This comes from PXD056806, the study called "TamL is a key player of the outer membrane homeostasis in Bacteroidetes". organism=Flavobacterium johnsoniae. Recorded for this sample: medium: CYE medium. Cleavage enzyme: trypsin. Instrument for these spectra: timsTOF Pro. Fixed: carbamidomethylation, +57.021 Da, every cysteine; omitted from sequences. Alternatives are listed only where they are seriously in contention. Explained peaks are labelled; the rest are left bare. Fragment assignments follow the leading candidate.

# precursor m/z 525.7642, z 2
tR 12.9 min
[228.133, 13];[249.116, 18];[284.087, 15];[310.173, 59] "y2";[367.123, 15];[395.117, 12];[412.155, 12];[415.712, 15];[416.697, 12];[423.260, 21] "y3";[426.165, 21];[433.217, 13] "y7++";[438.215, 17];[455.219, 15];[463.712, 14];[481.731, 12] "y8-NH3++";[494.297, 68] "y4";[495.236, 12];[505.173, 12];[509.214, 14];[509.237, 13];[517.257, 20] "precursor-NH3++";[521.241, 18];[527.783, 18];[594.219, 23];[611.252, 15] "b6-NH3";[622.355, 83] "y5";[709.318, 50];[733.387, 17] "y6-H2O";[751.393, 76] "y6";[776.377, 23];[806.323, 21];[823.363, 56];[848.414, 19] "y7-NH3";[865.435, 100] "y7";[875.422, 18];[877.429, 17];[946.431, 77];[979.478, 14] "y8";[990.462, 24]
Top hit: ANNEQALYK
Reliability: 99%
Intensity explained: 47% | Backbone bonds with an ion: 7 of 8 | Neutral mass: 1049.514 Da | Residues the ladder does not order: Y8-K9